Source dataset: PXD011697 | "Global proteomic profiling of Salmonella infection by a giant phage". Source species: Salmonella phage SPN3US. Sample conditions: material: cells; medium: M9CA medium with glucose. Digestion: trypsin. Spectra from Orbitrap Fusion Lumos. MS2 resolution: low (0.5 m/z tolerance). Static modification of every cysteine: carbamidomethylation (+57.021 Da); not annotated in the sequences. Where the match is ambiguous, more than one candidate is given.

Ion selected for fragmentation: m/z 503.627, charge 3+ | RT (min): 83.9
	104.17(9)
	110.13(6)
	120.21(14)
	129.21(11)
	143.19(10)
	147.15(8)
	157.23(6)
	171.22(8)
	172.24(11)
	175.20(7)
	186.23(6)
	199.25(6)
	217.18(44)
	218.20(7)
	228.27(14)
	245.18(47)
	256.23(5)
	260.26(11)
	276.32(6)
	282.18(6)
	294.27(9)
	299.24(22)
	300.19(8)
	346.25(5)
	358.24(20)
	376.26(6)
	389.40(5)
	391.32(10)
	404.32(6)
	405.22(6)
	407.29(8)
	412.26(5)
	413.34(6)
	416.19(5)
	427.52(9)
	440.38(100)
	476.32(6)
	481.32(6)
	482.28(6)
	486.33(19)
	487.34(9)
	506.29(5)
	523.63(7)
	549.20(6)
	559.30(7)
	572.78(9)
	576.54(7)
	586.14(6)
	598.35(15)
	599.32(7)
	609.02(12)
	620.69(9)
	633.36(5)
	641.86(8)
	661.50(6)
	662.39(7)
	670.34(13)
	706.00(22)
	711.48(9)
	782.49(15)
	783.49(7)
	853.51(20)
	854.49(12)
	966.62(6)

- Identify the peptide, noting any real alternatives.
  {"MLLNALAALGHSGIK": 0.99}

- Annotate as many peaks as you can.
  Imm-M 104.17; Imm-H 110.13; y1-H2O 129.21; y1 147.15; a2 217.18; b2 245.18; y2 260.26; y3-H2O 299.24; b3 358.24; y4 404.32; y9^2+ 427.52; y12^2+ 576.54; y6 598.35; y6 isotope 599.32; y7 711.48; y8 782.49; y8 isotope 783.49; y9 853.51; y9 isotope 854.49; y10 966.62

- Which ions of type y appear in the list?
  y1, y2, y4, y6, y7, y8, y9, y10 and y12.

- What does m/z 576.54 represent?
  Peak at m/z 576.54, assigned y12^2+: the last 12 residues (NALAALGHSGIK), charge 2+.